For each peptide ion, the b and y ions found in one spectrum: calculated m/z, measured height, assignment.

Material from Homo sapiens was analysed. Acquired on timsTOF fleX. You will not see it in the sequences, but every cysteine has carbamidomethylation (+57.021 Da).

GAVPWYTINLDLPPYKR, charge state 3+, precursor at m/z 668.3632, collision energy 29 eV
  m/z 888.494 I 0.95 <y7>
  m/z 888.478 I 1.00 <y14(2+)>
  m/z 888.461 I 0.67 <b8>
  m/z 775.377 I 0.56 <b7>
  m/z 746.912 I 1.00 <y12(2+)>
  m/z 660.383 I 0.50 <y5>

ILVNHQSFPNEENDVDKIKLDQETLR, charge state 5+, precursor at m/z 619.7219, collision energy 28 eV
  m/z 1115.642 I 0.23 <y9>
  m/z 1078.545 I 0.28 <y18(2+)>
  m/z 1030.019 I 0.44 <y17(2+)>
  m/z 1002.558 I 0.48 <y8>
  m/z 972.997 I 0.41 <y16(2+)>
  m/z 939.505 I 0.26 <b8>
  m/z 908.476 I 0.18 <y15(2+)>
  m/z 874.463 I 0.08 <y7>
  m/z 843.955 I 0.43 <y14(2+)>
  m/z 792.436 I 0.32 <b7>
  m/z 786.933 I 0.54 <y13(2+)>
  m/z 729.420 I 0.59 <y12(2+)>
  m/z 679.886 I 1.00 <y11(2+)>
  m/z 646.352 I 0.52 <y5>
  m/z 640.325 I 0.72 <b11(2+)>
  m/z 558.325 I 0.45 <y9(2+)>
  m/z 518.293 I 0.18 <y4>
  m/z 501.783 I 0.44 <y8(2+)>

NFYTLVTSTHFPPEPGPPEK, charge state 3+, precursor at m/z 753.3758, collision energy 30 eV
  m/z 1056.507 I 0.55 <b19(2+)>
  m/z 1027.510 I 0.50 <b9>
  m/z 999.004 I 0.37 <y18(2+)>
  m/z 943.460 I 0.67 <b17(2+)>
  m/z 753.378 I 1.00 <y7>
  m/z 753.375 I 0.93 <b13(2+)>
  m/z 582.788 I 0.07 <b10(2+)>

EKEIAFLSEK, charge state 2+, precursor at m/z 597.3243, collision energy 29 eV
  m/z 936.504 I 1.00 <y8>
  m/z 918.493 I 0.33 <b8>
  m/z 831.461 I 0.17 <b7>
  m/z 807.461 I 0.29 <y7>
  m/z 694.377 I 0.33 <y6>
  m/z 623.340 I 0.30 <y5>
  m/z 571.309 I 0.20 <b5>
  m/z 500.271 I 0.26 <b4>
  m/z 476.271 I 0.33 <y4>
  m/z 387.187 I 0.28 <b3>
  m/z 363.187 I 0.26 <y3>

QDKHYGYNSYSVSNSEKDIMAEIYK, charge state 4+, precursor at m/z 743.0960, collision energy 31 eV
  m/z 1274.058 I 0.38 <b22(2+)>
  m/z 1149.533 I 0.51 <y20(2+)>
  m/z 1110.586 I 0.24 <y9>
  m/z 1093.470 I 0.49 <b9>
  m/z 1039.491 I 0.65 <y18(2+)>
  m/z 982.491 I 0.19 <y8>
  m/z 982.469 I 0.64 <y17(2+)>
  m/z 938.953 I 0.52 <y16(2+)>
  m/z 930.395 I 0.68 <b16(2+)>
  m/z 892.395 I 0.41 <b7>
  m/z 867.464 I 0.46 <y7>
  m/z 857.422 I 0.93 <y15(2+)>
  m/z 813.906 I 0.77 <y14(2+)>
  m/z 764.372 I 0.45 <y13(2+)>
  m/z 754.380 I 0.22 <y6>
  m/z 729.331 I 0.25 <b6>
  m/z 672.310 I 0.19 <b5>
  m/z 672.286 I 0.68 <b11(2+)>
  m/z 663.834 I 0.53 <y11(2+)>
  m/z 623.340 I 0.50 <y5>
  m/z 620.318 I 0.65 <y10(2+)>
  m/z 555.797 I 0.70 <y9(2+)>
  m/z 552.303 I 0.27 <y4>
  m/z 547.239 I 0.70 <b9(2+)>
  m/z 509.247 I 0.35 <b4>
  m/z 503.723 I 0.39 <b8(2+)>
  m/z 446.701 I 1.00 <b7(2+)>
  m/z 423.260 I 0.41 <y3>

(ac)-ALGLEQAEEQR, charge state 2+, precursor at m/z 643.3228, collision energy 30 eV
  m/z 1059.506 I 0.15 <y9>
  m/z 1002.485 I 0.30 <y8>
  m/z 889.401 I 0.49 <y7>
  m/z 854.425 I 0.37 <b8>
  m/z 760.358 I 0.61 <y6>
  m/z 725.383 I 0.13 <b7>
  m/z 654.346 I 0.36 <b6>
  m/z 632.300 I 0.55 <y5>
  m/z 561.263 I 0.62 <y4>
  m/z 526.287 I 0.28 <b5>
  m/z 432.220 I 1.00 <y3>
  m/z 397.245 I 0.43 <b4>
  m/z 303.178 I 0.31 <y2>
  m/z 284.160 I 0.24 <b3>

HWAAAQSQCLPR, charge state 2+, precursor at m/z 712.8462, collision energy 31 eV
  m/z 1287.626 I 0.31 <y11>
  m/z 1250.573 I 0.09 <b11>
  m/z 1153.521 I 0.33 <b10>
  m/z 1101.547 I 0.49 <y10>
  m/z 1030.510 I 0.73 <y9>
  m/z 959.473 I 0.50 <y8>
  m/z 888.436 I 0.48 <y7>
  m/z 760.377 I 0.37 <y6>
  m/z 752.347 I 0.39 <b7>
  m/z 673.345 I 0.34 <y5>
  m/z 665.315 I 0.47 <b6>
  m/z 545.286 I 0.36 <y4>
  m/z 537.257 I 0.30 <b5>
  m/z 466.220 I 0.40 <b4>
  m/z 324.146 I 0.46 <b2>
  m/z 272.172 I 1.00 <y2>

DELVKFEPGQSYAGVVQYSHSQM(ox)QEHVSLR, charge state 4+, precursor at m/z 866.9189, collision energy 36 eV
  m/z 1521.722 I 0.16 <b14>
  m/z 1254.090 I 0.30 <y22(2+)>
  m/z 1230.600 I 0.19 <b11>
  m/z 1230.590 I 0.13 <y10>
  m/z 1161.556 I 0.29 <b21(2+)>
  m/z 1161.550 I 0.27 <y20(2+)>
  m/z 1143.568 I 0.30 <b10>
  m/z 1118.039 I 0.24 <b20(2+)>
  m/z 1118.034 I 0.28 <y19(2+)>
  m/z 1036.503 I 0.41 <y18(2+)>
  m/z 1015.509 I 0.05 <b9>
  m/z 1015.499 I 0.24 <y8>
  m/z 1000.984 I 0.34 <y17(2+)>
  m/z 972.473 I 0.26 <y16(2+)>
  m/z 924.462 I 0.25 <b17(2+)>
  m/z 922.939 I 1.00 <y15(2+)>
  m/z 873.405 I 0.41 <y14(2+)>
  m/z 868.464 I 0.19 <y7>
  m/z 861.435 I 0.28 <b7>
  m/z 860.433 I 0.29 <b16(2+)>
  m/z 810.899 I 0.41 <b15(2+)>
  m/z 761.365 I 0.22 <b14(2+)>
  m/z 732.854 I 0.41 <b13(2+)>
  m/z 732.393 I 0.10 <b6>
  m/z 727.844 I 0.23 <y12(2+)>
  m/z 697.335 I 0.44 <b12(2+)>
  m/z 684.328 I 0.17 <y11(2+)>
  m/z 615.804 I 0.28 <b11(2+)>
  m/z 615.798 I 0.28 <y10(2+)>
  m/z 611.362 I 0.42 <y5>
  m/z 572.288 I 0.44 <b10(2+)>
  m/z 572.282 I 0.32 <y9(2+)>
  m/z 474.303 I 0.14 <y4>
  m/z 457.229 I 0.29 <b4>
  m/z 375.235 I 0.26 <y3>
  m/z 358.161 I 0.26 <b3>